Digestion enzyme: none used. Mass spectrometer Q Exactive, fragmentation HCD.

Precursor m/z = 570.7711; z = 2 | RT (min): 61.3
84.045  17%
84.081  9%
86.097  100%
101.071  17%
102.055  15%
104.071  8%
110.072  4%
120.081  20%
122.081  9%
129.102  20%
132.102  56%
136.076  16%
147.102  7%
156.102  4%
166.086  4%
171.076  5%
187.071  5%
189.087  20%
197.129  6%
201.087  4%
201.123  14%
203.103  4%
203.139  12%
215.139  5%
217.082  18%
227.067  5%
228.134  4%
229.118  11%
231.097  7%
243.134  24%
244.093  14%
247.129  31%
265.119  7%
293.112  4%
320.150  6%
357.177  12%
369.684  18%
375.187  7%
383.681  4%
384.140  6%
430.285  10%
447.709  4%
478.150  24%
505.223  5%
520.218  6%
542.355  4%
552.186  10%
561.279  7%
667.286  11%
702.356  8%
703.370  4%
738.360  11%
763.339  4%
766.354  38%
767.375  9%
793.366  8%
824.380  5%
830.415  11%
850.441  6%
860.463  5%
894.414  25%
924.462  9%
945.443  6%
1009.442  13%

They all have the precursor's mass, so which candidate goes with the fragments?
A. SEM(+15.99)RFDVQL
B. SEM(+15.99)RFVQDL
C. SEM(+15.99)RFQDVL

The answer is B.

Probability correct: 99%
Matched peaks:
y1+ 132.102
y2+ 247.129
y3+ 375.187
y7+ 924.462
b2+ 217.082
b4+ 520.218
b5+ 667.286
b6+ 766.354
b6++ 383.681
b7+ 894.414
b7++ 447.709
b8+ 1009.442
b8++ 505.223
y2-H2O+ 229.118
y3-H2O+ 357.177
y7-CH4SO+ 860.463
b6-CH4SO+ 702.356
b7-CH4SO+ 830.415
b8-CH4SO+ 945.443
a2+ 189.087
a6+ 738.360
internal VQ 228.134
internal QD 244.093
imm(E-H2O) 84.045
imm(L/I) 86.097
imm(Q) 101.071
imm(E) 102.055
imm(F) 120.081